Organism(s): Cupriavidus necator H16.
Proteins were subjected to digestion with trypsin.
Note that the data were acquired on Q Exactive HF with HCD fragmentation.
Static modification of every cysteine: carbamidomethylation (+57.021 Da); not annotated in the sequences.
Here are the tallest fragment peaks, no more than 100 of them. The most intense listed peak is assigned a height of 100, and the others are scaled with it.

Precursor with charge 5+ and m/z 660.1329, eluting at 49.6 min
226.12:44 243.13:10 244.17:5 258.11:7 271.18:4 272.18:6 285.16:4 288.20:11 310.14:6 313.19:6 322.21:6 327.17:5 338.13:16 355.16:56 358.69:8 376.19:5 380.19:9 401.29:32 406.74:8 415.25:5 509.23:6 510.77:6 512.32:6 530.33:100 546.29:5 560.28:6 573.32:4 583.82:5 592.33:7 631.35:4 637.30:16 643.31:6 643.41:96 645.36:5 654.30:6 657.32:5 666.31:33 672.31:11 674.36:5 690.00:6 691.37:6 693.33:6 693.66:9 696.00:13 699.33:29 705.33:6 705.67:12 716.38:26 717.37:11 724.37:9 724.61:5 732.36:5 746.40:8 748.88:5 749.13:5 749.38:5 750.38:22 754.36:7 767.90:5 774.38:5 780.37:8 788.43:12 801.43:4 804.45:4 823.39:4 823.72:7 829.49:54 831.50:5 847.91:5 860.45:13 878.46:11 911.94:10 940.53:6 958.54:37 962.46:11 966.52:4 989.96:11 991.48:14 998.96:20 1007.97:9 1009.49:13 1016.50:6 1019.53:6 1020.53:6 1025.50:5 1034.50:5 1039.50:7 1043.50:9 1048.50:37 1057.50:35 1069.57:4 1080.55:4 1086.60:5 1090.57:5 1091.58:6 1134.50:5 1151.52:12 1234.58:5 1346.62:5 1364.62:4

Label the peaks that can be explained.
y2 = 288.20; y3 = 401.29; y4 = 530.33; y5 = 643.41; y5(2+) = 322.21; y6 = 829.49; y6(2+) = 415.25; y7 = 958.54; y8 = 1086.60; y9(2+) = 592.33; b2 = 243.13; b3 = 380.19; b4 = 509.23; b5 = 637.30; b6 = 750.38; b8 = 962.46; b13(2+) = 780.37; b17(3+) = 643.31; b18(2+) = 1007.97; b18(3+) = 672.31; b19(2+) = 1057.50; b19(3+) = 705.33; b22(2+) = 1234.58; b22(3+) = 823.39; y2-NH3 = 271.18; y4-H2O = 512.32; y6-NH3(2+) = 406.74; y7-H2O = 940.53; y8-NH3 = 1069.57; y9-NH3(2+) = 583.82; y15-H2O(2+) = 860.45; b6-H2O = 732.36; b18-H2O(2+) = 998.96; b19-H2O(2+) = 1048.50; int. PQ = 226.12; int. EQ = 258.11; int. PQE = 355.16; b19(3+) 13C = 705.67; b22(3+) 13C = 823.72

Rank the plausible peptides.
EIHEQIPDTHLVM(+15.99)HGSSSVPQEWLEIIR
Assignment confidence: secure